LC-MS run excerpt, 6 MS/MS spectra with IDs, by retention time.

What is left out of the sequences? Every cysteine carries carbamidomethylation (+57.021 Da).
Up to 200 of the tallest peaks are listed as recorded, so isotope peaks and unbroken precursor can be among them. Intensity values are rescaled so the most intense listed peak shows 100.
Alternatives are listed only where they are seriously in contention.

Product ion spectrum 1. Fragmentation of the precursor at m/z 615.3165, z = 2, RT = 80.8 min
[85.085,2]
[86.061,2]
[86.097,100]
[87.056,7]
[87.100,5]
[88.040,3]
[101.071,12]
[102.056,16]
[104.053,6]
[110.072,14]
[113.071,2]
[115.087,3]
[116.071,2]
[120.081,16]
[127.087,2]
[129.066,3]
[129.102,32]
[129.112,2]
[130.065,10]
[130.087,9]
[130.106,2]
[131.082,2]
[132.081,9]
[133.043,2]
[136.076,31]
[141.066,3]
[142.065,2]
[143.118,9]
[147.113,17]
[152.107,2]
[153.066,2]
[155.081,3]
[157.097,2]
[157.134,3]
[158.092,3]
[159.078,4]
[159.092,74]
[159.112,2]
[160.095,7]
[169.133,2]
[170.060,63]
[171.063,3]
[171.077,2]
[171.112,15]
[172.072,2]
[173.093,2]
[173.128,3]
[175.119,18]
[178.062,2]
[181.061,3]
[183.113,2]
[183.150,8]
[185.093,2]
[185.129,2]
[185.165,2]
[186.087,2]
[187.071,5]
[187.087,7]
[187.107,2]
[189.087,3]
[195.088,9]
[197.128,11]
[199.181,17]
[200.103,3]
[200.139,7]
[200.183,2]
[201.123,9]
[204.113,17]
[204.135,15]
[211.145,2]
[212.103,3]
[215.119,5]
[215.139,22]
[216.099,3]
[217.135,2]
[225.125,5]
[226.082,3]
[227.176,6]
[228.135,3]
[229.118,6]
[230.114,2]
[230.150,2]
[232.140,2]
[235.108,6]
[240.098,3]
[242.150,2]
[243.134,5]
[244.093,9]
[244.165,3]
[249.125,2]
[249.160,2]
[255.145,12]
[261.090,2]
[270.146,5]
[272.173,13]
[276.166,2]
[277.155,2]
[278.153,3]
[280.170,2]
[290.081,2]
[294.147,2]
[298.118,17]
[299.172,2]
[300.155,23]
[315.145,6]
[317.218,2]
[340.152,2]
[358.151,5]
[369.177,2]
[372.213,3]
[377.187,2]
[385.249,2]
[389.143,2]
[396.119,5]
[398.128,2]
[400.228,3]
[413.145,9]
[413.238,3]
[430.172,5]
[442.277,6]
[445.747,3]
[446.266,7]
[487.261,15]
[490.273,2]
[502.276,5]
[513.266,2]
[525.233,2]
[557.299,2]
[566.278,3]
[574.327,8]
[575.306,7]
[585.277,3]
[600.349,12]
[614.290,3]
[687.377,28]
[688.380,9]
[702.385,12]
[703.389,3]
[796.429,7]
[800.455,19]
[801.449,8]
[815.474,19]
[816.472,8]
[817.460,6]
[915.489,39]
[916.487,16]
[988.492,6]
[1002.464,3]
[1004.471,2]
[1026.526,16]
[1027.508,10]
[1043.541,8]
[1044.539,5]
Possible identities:
1) WQDLSLSQPR | 99%
Explained intensity: 38%; Order taken from the database: none
Assigned peaks: 175.119 y1; 272.173 y2; 400.228 y3; 487.261 y4; 600.349 y5; 687.377 y6; 800.455 y7; 915.489 y8; 1043.541 y9; 315.145 b2; 430.172 b3; 158.092 y1-NH3; 255.145 y2-NH3; 1026.526 y9-NH3; 513.266 y9-H2O²⁺; 298.118 b2-NH3; 413.145 b3-NH3; 86.097 imm(L/I); 88.040 imm(D); 101.071 imm(Q); 129.112 imm(R); 159.092 imm(W); 87.100 imm(L/I)+i; 160.095 imm(W)+i; 688.380 y6+i; 916.487 y8+i; 1044.539 y9+i

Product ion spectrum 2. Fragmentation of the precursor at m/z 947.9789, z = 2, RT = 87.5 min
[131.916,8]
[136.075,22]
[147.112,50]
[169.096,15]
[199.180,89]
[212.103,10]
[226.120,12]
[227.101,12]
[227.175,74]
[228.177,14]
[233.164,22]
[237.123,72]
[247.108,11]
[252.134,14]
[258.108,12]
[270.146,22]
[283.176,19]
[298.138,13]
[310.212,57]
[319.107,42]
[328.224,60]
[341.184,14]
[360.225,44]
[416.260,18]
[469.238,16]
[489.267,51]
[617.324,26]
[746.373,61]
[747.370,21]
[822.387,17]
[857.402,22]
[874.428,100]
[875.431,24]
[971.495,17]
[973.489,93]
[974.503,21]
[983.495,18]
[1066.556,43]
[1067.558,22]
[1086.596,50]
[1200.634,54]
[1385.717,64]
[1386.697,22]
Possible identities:
1) LLTYGNM[Oxidation]LVQEQENVK | 99%
Explained intensity: 64%; Protein match: Ribulose bisphosphate carboxylase/oxygenase activase, chloroplastic (RCA11, D4N5G3); Position in protein: 398-413; Order taken from the database: Y4-M7, N14-V15
Assigned peaks: 147.112 y1; 360.225 y3; 489.267 y4; 617.324 y5; 746.373 y6; 874.428 y7; 973.489 y8; 1086.596 y9; 227.175 b2; 328.224 b3; 857.402 y7-NH3; 1386.697 y12-H2O; 310.212 b3-H2O; 199.180 a2; 258.108 internal QE; 319.107 internal GNM[Oxidation]; 136.075 imm(Y); 228.177 b2+i; 747.370 y6+i; 875.431 y7+i

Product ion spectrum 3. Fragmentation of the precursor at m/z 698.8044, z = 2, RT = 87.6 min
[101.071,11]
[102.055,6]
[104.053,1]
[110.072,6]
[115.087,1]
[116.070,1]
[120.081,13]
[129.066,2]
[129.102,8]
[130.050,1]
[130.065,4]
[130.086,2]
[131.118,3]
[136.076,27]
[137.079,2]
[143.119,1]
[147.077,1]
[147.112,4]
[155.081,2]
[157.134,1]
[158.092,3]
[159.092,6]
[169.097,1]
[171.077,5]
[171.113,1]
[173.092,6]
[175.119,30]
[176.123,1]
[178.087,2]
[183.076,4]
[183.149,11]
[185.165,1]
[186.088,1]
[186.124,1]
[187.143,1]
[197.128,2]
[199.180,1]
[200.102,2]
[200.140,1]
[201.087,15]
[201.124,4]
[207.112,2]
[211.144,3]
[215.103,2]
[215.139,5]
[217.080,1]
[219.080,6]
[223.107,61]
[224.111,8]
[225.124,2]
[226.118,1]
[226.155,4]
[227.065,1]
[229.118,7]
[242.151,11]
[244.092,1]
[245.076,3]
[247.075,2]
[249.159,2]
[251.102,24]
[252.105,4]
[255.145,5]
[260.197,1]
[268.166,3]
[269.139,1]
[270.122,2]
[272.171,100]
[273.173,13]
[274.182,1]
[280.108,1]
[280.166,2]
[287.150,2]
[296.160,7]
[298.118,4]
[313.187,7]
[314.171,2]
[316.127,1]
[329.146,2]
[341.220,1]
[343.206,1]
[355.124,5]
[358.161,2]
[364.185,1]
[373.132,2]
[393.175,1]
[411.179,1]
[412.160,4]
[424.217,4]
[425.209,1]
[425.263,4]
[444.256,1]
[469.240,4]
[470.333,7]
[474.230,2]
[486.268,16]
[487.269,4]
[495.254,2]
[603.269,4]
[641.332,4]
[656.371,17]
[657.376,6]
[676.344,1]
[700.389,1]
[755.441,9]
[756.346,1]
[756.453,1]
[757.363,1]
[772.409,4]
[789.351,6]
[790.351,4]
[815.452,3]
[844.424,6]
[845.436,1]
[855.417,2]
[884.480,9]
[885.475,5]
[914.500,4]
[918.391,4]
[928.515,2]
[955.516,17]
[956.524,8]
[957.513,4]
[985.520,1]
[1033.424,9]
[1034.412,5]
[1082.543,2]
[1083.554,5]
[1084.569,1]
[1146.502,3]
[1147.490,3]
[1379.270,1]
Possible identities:
1) SYLDEWESDPR | 99%
Explained intensity: 48%; Order taken from the database: S1-Y2, S8-D9
Assigned peaks: 175.119 y1; 272.171 y2; 474.230 y4; 603.269 y5; 789.351 y6; 918.391 y7; 1033.424 y8; 1146.502 y9; 251.102 b2; 364.185 b3; 158.092 y1-NH3; 255.145 y2-NH3; 223.107 a2; 201.124 internal LD-CO; 217.080 internal ES; 227.065 internal DE-H2O; 229.118 internal LD; 245.076 internal DE; 298.118 internal EW-H2O; 316.127 internal EW; 358.161 internal LDE; 102.055 imm(E); 136.076 imm(Y); 159.092 imm(W); 137.079 imm(Y)+i; 176.123 y1+i; 224.111 a2+i; 252.105 b2+i; 273.173 y2+i; 790.351 y6+i
Probable second peptide in the scan: EALQAEVGLPVDR/2 at m/z 698.87, with 201.087 b2; 314.171 b3; 486.268 y4; 656.371 y6; 755.441 y7; 884.480 y8; 955.516 y9

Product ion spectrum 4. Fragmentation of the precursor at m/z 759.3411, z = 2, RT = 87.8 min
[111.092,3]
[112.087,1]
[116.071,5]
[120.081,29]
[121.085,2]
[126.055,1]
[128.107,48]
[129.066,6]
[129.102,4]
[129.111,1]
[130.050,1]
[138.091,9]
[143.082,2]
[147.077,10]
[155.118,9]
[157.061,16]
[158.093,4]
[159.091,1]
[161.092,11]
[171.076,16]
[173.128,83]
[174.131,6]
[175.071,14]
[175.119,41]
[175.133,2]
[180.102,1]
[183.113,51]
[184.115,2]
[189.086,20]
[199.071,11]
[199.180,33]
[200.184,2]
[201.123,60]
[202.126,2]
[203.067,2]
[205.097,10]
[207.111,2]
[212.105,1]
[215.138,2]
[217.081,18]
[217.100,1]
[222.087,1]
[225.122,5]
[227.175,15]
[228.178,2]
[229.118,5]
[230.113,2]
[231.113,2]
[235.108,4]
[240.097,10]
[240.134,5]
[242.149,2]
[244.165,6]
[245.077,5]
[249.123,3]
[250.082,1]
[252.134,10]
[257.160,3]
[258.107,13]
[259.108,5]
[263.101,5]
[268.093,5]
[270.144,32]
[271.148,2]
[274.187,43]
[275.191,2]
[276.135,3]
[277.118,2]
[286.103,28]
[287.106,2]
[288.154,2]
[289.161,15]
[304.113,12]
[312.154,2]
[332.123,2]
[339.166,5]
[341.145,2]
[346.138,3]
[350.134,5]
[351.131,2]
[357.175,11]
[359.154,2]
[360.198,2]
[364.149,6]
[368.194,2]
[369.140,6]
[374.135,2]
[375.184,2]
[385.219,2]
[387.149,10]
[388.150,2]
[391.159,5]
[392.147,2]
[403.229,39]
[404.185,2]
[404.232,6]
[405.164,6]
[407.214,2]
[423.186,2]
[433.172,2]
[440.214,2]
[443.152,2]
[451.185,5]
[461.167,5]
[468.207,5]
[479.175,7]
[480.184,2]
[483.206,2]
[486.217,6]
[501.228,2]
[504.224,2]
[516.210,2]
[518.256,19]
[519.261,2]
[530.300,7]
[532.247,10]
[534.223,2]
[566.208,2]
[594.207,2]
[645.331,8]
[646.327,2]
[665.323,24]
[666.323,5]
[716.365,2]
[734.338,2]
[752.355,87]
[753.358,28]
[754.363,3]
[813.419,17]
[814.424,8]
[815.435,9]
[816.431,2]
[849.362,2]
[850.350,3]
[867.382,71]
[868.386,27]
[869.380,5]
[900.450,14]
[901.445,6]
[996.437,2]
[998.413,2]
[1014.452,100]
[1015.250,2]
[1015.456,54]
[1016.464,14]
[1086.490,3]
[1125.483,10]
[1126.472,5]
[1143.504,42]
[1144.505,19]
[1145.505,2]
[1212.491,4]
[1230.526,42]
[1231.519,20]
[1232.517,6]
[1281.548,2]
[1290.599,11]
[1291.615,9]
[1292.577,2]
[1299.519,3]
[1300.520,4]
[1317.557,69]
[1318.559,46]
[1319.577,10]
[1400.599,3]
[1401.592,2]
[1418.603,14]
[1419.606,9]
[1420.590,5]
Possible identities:
1) VTSSEFDSFDEVR | 99%
Explained intensity: 72%; Protein match: Lipoxygenase (VLXC, A0A0R0IYE6); Position in protein: 304-316; Order taken from the database: none
Assigned peaks: 175.119 y1; 274.187 y2; 403.229 y3; 518.256 y4; 665.323 y5; 752.355 y6; 867.382 y7; 1014.452 y8; 1230.526 y10; 1317.557 y11; 1418.603 y12; 201.123 b2; 288.154 b3; 375.184 b4; 504.224 b5; 158.093 y1-NH3; 257.160 y2-NH3; 385.219 y3-H2O; 501.228 y4-NH3; 734.338 y6-H2O; 850.350 y7-NH3; 996.437 y8-H2O; 1125.483 y9-H2O; 1126.472 y9-NH3; 1300.520 y11-NH3; 1400.599 y12-H2O; 183.113 b2-H2O; 270.144 b3-H2O; 357.175 b4-H2O; 486.217 b5-H2O; 173.128 a2; 147.077 internal SS-CO; 157.061 internal SS-H2O; 161.092 internal TS-CO; 171.076 internal TS-H2O; 175.071 internal SS; 189.086 internal TS; 199.071 internal SE-H2O; 203.067 internal DS; 207.111 internal SF-CO; 217.081 internal SE; 229.118 internal EV; 235.108 internal SF; 245.077 internal DE; 249.123 internal EF-CO; 259.108 internal EF-H2O; 263.101 internal FD; 277.118 internal EF; 286.103 internal SSE-H2O; 304.113 internal SSE; 332.123 internal FDS-H2O; 346.138 internal SEF-H2O; 350.134 internal FDS; 364.149 internal SEF; 374.135 internal EFD-H2O; 392.147 internal EFD; 451.185 internal SSEF; 479.175 internal SEFD; 112.087 imm(R-NH3); 120.081 imm(F); 121.085 imm(F)+i; 174.131 a2+i; 175.133 a2+2i; 184.115 b2-H2O+i; 202.126 b2+i; 271.148 b3-H2O+i; 275.191 y2+i; 287.106 internal SSE-H2O+i; 404.232 y3+i; 519.261 y4+i; 666.323 y5+i; 753.358 y6+i; 754.363 y6+2i; 868.386 y7+i; 1015.456 y8+i; 1016.464 y8+2i; 1231.519 y10+i; 1232.517 y10+2i; 1318.559 y11+i; 1401.592 y12-H2O+i; 1419.606 y12+i

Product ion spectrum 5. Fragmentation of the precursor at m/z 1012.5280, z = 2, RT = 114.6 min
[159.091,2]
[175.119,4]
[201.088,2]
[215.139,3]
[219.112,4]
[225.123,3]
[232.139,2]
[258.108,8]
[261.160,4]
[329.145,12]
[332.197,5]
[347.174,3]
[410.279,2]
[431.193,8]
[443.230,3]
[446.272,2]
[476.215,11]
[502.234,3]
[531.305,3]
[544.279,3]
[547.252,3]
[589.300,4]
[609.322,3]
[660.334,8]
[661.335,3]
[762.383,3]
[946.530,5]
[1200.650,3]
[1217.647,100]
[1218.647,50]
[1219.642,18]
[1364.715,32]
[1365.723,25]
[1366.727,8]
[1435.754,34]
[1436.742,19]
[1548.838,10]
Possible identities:
1) GAEAFLAFPSSASASAITLGR | 99%
Explained intensity: 86%; Protein match: AIR12 (AIR12, C5HU39); Position in protein: 93-113; Order taken from the database: G1-E3, P9-S11, A12-I17, T18-L19
Assigned peaks: 175.119 y1; 232.139 y2; 446.272 y4; 946.530 y10; 1217.647 y13; 609.322 y13²⁺; 1364.715 y14; 1435.754 y15; 1548.838 y16; 258.108 b3; 329.145 b4; 476.215 b5; 589.300 b6; 660.334 b7; 201.088 internal AE; 215.139 internal IT; 219.112 internal AF; 261.160 internal FL; 332.197 internal AFL; 661.335 b7+i; 1218.647 y13+i; 1219.642 y13+2i; 1365.723 y14+i; 1366.727 y14+2i

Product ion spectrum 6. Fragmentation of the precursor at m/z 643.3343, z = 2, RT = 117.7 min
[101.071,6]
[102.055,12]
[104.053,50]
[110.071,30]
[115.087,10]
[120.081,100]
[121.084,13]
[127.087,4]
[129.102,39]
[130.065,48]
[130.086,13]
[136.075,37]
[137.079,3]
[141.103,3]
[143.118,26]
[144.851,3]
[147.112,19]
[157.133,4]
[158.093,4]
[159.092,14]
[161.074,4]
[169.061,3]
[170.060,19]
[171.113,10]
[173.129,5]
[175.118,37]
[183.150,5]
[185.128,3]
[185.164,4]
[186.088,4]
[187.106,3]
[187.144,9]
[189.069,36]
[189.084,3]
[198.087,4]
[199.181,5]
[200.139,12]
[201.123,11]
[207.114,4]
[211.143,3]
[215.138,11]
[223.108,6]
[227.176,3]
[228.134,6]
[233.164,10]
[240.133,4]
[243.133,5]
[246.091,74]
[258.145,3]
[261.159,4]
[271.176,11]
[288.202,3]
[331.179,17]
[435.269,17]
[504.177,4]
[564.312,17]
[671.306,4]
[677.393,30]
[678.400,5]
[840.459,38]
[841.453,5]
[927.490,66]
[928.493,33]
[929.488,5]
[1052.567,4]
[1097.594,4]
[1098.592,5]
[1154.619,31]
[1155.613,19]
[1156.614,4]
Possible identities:
1) MGGLSYLEFLR | 99%
Explained intensity: 70%; Protein match: Peptidase M16C associated domain-containing protein (LOC100778773, A0A0R4J2L6); Position in protein: 801-811; Order taken from the database: none
Assigned peaks: 175.118 y1; 288.202 y2; 435.269 y3; 564.312 y4; 677.393 y5; 840.459 y6; 927.490 y7; 1097.594 y9; 1154.619 y10; 189.069 b2; 246.091 b3; 158.093 y1-NH3; 271.176 y2-NH3; 161.074 a2; 143.118 internal GL-CO; 171.113 internal GL; 173.129 internal LS-CO; 201.123 internal LS; 215.138 internal LE-CO; 228.134 internal GGL; 233.164 internal FL-CO; 240.133 internal GLS-H2O; 243.133 internal LE; 258.145 internal GLS; 261.159 internal FL; 102.055 imm(E); 104.053 imm(M); 120.081 imm(F); 136.075 imm(Y); 121.084 imm(F)+i; 137.079 imm(Y)+i; 678.400 y5+i; 928.493 y7+i; 1098.592 y9+i; 1155.613 y10+i; 1156.614 y10+2i

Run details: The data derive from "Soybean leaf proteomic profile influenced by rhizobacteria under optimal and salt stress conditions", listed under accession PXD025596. Taxon: Glycine max. Soybean seeds were inoculated with the rhizobacteria Rhizobium sp. SL42, Hydrogenophaga sp. SL48, or both, with or without Bradyrhizobium japonicum, and grown under optimal or 150 mM NaCl conditions. Leaf proteomes were compared between inoculated and control plants to study growth promotion and salt stress responses. Sample conditions: material: leaf; setting: growth chamber, vermiculite; time: 28 days after planting. The protein sample was treated with trypsin for digestion. Spectra from Q Exactive HF.